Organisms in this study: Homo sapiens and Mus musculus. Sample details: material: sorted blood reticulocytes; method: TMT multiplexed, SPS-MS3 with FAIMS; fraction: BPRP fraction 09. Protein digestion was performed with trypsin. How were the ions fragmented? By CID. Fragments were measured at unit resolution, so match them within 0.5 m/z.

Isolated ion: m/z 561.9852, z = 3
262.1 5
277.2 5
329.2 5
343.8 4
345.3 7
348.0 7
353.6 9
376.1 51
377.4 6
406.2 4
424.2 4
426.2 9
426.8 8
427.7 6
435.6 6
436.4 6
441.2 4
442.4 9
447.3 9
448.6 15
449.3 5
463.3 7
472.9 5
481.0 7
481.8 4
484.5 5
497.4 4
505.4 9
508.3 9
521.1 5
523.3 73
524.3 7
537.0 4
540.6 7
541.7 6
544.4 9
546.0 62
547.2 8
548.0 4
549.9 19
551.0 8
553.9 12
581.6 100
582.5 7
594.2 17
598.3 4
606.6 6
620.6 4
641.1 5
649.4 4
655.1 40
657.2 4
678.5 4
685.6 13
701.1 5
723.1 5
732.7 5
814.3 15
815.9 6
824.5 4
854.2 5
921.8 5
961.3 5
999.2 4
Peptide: (tmt)-VLTAAEM(ox)EAFK(tmt) (confident, 99%)
Elemental formula: C70[13C]8H128N14[15N]2O22S
Intensity explained: 55%
Protein match: GTPase-activating protein and VPS9 domain-containing protein 1 (Gapvd1, Q6PAR5)
Residues: 878-888
Neutral mass: 1682.934 Da
Cleavage: one end was not made by the enzyme
Residues whose order the peaks leave open: T3-E6
Assignments:
329.2: b1
376.1: y1
424.2: b2-H2O
442.4: b2
505.4: y2-H2O
523.3: y2
524.3: y2 13C
546.0: b8²⁺
581.6: b9²⁺
594.2: y3
655.1: b10²⁺
814.3: b6
961.3: b7